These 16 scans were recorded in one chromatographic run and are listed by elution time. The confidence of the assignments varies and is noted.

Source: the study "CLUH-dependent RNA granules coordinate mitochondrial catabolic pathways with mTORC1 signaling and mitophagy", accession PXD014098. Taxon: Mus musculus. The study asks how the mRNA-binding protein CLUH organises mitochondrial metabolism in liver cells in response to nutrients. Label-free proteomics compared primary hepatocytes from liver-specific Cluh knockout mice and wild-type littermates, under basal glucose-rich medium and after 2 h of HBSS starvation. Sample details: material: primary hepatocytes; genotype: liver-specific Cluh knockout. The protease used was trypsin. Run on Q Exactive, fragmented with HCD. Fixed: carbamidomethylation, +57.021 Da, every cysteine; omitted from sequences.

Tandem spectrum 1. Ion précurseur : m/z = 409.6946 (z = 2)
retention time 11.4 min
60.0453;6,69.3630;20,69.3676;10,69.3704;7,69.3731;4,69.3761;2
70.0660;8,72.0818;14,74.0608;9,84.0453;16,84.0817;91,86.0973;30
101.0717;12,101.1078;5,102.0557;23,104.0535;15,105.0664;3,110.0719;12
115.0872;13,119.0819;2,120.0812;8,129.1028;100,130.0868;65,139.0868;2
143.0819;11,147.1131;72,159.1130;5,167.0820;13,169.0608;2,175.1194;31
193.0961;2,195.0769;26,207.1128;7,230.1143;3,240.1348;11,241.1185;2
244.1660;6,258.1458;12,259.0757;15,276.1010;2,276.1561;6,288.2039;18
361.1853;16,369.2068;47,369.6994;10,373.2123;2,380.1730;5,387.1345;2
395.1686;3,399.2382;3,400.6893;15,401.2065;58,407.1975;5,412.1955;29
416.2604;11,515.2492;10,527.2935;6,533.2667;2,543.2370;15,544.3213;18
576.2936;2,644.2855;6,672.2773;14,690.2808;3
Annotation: 147.1131: y1; 276.1561: y2; 407.1975: y3; 169.0608: b2; 412.1955: b4; 543.2370: b5; 672.2773: b6; 129.1028: y1-18; 130.0868: y1-17; 258.1458: y2-18; 395.1686: b4-17; 84.0453: a1; 644.2855: a6; 400.6893: prec-18^2; 60.0453: immonium S; 84.0817: immonium K-17; 101.0717: immonium Q; 101.1078: immonium K; 102.0557: immonium E; 104.0535: immonium M
Leading candidate: [-17.0265]-QGSRMEK
Match probability: 55%

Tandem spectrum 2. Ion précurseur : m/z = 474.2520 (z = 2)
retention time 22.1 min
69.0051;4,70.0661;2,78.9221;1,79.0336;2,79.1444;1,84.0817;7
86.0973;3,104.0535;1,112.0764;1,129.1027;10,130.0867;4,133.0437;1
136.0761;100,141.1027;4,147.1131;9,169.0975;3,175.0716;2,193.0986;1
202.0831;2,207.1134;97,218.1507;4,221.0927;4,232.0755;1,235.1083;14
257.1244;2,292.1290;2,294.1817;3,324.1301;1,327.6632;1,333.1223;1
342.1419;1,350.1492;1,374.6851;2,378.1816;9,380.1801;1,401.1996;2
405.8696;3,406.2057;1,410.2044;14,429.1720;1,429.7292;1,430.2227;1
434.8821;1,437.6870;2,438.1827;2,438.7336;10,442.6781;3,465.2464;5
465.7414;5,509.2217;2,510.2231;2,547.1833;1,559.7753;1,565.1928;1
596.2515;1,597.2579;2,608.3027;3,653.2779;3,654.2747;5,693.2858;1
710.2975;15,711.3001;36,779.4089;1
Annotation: no ion series assigned
Leading candidate: no peptide assigned
Part of the spectrum fits: AYGGSMCAK (2+, m/z 472.70): 147.1131: y1; 218.1507: y2; 235.1083: b2; 292.1290: b3; 378.1816: y3; 509.2217: y4; 596.2515: y5; 653.2779: y6; 710.2975: y7

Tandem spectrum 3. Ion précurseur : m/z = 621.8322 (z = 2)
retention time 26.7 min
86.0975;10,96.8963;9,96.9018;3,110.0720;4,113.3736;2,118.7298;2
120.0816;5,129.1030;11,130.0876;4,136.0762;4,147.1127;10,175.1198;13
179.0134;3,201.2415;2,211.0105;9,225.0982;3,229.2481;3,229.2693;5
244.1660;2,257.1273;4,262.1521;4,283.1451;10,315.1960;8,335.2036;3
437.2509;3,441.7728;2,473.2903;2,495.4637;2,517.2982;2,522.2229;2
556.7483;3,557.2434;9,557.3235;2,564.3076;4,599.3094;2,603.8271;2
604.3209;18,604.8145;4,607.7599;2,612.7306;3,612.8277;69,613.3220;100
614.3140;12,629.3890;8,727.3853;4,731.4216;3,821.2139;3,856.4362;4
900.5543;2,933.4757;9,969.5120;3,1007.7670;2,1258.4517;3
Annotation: no ion series assigned
Leading candidate: none found

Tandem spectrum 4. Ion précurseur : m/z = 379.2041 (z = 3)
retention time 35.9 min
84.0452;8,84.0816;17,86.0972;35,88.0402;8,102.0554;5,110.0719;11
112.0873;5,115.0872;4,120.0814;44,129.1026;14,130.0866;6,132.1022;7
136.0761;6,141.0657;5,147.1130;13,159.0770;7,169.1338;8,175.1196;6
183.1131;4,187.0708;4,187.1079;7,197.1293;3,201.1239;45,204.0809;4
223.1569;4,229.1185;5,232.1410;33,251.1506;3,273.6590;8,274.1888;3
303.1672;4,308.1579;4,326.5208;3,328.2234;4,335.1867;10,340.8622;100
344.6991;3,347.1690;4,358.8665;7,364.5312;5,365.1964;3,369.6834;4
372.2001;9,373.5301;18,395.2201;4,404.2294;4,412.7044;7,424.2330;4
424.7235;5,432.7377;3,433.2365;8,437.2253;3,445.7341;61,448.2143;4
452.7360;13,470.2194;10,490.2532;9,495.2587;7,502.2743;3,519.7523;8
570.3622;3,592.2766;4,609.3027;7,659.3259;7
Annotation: 175.1196: y1; 232.1410: y2; 347.1690: y3; 448.2143: y4; 303.1672: y7^3; 340.8622: y8^3; 229.1185: b2; 344.6991: b5^2; 395.2201: b6^2; 452.7360: b7^2; 372.2001: y6-17^2; 445.7341: y7-17^2; 502.2743: y8-17^2; 88.0402: a1; 201.1239: a2; 373.5301: prec-17^3; 86.0972: immonium L/I; 112.0873: immonium R-17; 120.0814: immonium F
Leading candidate: DLFRRTDGR
Match probability: 60%

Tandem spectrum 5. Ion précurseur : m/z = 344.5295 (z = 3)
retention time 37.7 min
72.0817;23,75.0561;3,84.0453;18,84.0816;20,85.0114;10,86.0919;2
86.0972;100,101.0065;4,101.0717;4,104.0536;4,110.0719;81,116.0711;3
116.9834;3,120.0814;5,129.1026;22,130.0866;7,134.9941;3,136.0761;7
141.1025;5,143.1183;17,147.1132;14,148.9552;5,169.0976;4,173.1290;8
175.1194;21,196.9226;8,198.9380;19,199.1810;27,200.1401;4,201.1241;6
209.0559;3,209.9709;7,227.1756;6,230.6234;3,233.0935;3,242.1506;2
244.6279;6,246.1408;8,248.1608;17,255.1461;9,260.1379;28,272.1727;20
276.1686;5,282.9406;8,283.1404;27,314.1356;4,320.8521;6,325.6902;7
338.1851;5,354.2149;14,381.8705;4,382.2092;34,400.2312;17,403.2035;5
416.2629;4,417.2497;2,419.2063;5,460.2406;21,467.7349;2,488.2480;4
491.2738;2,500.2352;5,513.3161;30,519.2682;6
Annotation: no ion series assigned
Leading candidate: unassigned

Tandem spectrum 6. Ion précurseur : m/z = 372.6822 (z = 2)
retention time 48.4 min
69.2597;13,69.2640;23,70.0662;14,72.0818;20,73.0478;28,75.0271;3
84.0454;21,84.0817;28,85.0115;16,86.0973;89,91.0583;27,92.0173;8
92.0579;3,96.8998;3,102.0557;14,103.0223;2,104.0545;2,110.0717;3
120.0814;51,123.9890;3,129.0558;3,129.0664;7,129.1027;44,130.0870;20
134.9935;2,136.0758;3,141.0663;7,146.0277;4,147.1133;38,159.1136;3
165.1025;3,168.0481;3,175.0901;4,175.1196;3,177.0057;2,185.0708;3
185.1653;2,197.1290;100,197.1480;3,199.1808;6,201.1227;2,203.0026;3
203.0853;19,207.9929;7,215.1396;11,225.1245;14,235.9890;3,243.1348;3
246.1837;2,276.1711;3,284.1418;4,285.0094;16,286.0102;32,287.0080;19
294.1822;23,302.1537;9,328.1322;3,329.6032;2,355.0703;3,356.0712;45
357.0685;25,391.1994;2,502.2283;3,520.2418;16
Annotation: no ion series assigned
Leading candidate: no confident match

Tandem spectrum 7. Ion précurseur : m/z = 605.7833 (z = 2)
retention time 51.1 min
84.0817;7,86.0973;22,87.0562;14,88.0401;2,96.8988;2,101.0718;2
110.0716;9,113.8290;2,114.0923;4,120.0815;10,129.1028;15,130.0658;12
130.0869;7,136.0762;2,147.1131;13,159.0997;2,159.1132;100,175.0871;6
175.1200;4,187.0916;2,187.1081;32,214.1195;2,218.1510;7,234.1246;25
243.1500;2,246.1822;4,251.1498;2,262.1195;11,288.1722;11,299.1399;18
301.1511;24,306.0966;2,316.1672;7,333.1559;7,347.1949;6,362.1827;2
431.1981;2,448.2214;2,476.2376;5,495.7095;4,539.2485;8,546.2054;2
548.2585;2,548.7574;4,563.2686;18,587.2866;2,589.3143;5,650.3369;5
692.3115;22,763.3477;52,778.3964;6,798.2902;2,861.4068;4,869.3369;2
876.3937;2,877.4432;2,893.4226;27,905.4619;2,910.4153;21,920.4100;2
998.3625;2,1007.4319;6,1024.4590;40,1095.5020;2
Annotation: no ion series assigned
Leading candidate: unassigned

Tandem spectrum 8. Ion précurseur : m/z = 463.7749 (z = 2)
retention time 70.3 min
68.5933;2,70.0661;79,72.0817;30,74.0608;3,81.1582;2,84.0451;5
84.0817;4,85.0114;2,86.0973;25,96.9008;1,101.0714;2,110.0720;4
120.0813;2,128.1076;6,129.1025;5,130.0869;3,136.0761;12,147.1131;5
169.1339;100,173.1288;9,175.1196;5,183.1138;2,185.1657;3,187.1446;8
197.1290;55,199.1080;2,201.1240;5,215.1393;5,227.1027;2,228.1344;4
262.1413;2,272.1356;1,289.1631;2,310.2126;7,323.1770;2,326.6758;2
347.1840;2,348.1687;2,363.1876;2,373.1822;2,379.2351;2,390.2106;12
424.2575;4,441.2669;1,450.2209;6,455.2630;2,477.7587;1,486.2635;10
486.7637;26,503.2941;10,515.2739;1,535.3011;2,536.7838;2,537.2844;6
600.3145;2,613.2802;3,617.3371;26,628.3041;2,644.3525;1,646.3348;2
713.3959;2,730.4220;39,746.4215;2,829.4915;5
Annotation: no ion series assigned
Leading candidate: not identified

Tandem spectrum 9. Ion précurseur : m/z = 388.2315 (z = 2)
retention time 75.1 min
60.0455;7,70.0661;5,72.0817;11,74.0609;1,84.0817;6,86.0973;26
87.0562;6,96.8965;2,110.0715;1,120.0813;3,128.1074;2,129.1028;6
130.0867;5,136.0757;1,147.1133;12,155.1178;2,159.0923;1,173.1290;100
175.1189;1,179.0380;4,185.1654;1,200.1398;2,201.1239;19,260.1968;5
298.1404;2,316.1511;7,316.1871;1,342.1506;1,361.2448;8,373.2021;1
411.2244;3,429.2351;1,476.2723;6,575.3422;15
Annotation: 147.1133: y1; 260.1968: y2; 361.2448: y3; 476.2723: y4; 575.3422: y5; 201.1239: b2; 129.1028: y1-18; 130.0867: y1-17; 60.0455: a1; 173.1290: a2; 298.1404: internal VDT-18; 316.1511: internal VDT; 429.2351: internal LVDT; 72.0817: immonium V; 74.0609: immonium T; 84.0817: immonium K-17; 86.0973: immonium L/I
Leading candidate: SLVDTLK
Match probability: 90%

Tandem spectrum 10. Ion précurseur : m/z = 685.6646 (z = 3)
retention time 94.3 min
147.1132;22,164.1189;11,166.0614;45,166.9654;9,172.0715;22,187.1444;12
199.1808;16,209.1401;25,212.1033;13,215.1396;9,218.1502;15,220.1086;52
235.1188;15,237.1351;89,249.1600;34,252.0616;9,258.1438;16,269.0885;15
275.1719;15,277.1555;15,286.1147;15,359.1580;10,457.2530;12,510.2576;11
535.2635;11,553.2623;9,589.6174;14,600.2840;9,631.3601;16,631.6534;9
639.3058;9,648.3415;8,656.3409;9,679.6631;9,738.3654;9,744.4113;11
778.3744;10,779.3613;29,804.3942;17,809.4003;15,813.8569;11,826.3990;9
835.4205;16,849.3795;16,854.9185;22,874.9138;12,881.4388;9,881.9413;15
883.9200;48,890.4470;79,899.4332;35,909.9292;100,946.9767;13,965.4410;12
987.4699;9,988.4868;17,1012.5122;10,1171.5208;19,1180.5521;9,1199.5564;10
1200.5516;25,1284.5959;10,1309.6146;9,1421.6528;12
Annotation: no ion series assigned
Leading candidate: no peptide assigned

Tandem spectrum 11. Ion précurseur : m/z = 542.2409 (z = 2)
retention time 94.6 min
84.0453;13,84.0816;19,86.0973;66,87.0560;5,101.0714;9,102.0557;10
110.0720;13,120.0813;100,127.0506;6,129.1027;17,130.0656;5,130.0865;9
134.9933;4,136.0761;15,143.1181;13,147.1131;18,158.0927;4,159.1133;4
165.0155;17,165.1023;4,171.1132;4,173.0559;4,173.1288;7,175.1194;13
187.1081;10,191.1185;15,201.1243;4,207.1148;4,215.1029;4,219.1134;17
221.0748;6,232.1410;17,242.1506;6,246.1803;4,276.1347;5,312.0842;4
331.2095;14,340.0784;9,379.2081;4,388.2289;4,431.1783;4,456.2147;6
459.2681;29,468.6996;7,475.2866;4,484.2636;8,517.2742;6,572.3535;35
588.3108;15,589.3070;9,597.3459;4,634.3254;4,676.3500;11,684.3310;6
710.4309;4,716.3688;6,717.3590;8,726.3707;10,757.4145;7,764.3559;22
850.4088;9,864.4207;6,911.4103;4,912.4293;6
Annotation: no ion series assigned
Leading candidate: no confident match

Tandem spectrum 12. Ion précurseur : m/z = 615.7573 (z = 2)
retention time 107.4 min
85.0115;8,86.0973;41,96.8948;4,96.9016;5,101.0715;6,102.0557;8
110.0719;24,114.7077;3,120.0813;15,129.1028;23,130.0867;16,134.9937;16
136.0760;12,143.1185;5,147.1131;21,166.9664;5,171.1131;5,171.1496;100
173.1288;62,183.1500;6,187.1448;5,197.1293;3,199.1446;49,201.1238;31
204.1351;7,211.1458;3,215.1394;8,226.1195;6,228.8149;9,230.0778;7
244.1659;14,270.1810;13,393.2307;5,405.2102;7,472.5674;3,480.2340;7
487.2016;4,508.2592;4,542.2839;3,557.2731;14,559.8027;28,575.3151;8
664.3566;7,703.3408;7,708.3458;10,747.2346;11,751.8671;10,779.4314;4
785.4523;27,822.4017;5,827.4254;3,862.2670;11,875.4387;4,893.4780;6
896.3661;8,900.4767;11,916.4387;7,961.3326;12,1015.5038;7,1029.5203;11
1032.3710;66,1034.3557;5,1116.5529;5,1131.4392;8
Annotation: no ion series assigned
Leading candidate: unidentified

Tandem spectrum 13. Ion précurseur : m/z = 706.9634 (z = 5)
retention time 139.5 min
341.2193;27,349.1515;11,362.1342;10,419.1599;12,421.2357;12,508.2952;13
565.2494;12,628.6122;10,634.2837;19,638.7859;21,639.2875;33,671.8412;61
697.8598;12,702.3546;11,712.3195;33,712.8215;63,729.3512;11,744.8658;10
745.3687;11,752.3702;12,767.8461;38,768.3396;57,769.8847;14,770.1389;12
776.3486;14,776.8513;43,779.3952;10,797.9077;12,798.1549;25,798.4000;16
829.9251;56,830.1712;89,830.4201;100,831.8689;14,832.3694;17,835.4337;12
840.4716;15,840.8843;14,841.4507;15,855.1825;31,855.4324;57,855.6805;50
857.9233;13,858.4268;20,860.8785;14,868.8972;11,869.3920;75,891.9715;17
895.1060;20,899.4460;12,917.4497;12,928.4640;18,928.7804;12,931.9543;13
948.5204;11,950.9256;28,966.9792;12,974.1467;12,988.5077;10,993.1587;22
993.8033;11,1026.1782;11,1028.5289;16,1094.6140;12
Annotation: 508.2952: y8^2; 671.8412: y11^2; 729.3512: y12^2; 835.4337: y14^2; 891.9715: y15^2; 948.5204: y16^2; 1028.5289: y17^2; 895.1060: y23^3; 769.8847: y13-18^2
Leading candidate: LTGAIVGHVGDGNFHCILLVDPDDAEEQRRVK
Match probability: 90%
Protein: Probable D-lactate dehydrogenase, mitochondrial (Ldhd, Q7TNG8)

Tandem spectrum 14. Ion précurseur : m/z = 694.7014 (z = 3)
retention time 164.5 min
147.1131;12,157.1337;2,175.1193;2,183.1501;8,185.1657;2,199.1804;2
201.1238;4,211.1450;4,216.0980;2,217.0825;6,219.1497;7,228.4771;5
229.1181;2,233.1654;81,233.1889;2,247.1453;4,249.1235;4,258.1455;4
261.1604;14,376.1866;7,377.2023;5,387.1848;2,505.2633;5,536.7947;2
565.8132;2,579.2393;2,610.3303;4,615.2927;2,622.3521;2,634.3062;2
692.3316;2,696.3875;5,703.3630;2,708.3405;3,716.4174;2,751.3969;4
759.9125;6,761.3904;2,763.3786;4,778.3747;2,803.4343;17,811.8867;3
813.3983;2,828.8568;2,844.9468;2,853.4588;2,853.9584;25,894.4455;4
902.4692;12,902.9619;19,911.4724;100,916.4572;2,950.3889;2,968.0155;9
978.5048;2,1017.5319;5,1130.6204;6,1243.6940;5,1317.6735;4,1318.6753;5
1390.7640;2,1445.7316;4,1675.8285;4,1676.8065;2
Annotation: no ion series assigned
Leading candidate: unidentified

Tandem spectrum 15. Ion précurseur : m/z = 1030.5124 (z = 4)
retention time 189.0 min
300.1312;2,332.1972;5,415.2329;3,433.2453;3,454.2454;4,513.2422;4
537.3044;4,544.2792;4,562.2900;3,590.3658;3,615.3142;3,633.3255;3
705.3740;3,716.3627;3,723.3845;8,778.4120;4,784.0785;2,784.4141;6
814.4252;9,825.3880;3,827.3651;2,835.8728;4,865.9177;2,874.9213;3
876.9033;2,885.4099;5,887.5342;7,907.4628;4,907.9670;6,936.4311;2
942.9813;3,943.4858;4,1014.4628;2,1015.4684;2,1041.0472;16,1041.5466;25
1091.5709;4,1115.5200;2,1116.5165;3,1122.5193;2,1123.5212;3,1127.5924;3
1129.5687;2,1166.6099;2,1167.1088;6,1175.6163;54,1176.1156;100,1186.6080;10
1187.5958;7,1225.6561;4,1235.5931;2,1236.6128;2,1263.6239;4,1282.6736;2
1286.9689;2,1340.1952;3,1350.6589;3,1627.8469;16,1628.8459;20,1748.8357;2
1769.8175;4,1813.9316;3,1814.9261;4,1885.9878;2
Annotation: no ion series assigned
Leading candidate: not identified

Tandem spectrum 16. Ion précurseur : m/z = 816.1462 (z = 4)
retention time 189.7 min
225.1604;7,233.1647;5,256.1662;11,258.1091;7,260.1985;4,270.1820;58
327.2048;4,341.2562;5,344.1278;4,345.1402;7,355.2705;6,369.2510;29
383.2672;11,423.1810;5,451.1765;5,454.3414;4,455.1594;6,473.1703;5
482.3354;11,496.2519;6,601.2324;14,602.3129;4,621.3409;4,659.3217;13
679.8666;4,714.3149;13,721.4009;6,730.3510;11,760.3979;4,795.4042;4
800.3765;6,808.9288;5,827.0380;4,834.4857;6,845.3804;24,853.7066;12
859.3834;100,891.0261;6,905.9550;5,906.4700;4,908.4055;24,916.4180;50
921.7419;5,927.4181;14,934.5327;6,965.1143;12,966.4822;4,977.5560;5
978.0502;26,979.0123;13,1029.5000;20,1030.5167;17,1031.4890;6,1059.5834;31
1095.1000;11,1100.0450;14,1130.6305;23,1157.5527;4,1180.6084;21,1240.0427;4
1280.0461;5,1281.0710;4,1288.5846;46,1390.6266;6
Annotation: no ion series assigned
Leading candidate: unidentified